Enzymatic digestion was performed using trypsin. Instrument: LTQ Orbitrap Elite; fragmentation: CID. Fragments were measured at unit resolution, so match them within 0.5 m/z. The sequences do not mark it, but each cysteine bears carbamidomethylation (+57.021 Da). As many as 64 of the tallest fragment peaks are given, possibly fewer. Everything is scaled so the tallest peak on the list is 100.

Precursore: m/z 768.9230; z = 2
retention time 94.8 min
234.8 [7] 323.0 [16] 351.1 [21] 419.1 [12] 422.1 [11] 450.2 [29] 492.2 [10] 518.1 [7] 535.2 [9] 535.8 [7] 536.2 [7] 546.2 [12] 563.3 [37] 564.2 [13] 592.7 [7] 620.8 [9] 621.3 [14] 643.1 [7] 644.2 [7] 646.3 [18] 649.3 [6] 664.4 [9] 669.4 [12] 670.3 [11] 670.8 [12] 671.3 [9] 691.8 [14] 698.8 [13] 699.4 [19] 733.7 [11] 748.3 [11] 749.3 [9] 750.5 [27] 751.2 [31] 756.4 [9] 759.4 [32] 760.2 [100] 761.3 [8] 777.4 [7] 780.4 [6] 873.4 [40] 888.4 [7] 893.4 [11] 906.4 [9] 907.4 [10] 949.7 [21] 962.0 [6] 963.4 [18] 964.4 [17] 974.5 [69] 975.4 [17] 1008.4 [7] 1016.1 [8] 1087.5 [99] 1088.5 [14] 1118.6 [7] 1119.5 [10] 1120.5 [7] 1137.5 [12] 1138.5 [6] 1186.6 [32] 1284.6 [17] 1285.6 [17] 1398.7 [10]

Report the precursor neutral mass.
Result 1535.831 Da; calc: (m/z − 1.00728) × 2.

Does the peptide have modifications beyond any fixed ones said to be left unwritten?
None.

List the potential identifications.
{"PGPVVLTLPEDMLR": 0.99}

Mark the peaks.
y3 +MLR: 419.1
y6 +PED: 760.2
y7 +L: 873.4
y8 +T: 974.5
y9 +L: 1087.5
y10 +V: 1186.6
y11 +V: 1285.6
y11++: 643.1
y12++ +P: 691.8
b4: 351.1
b5 +V: 450.2
b6 +L: 563.3
b7 +T: 664.4
b8 +L: 777.4
b11 +PED: 1118.6
b6-NH3: 546.2
b7-H2O: 646.3
a5: 422.1
a6: 535.2
b6 13C: 564.2
y6 13C: 761.3
y8 13C: 975.4
y9 13C: 1088.5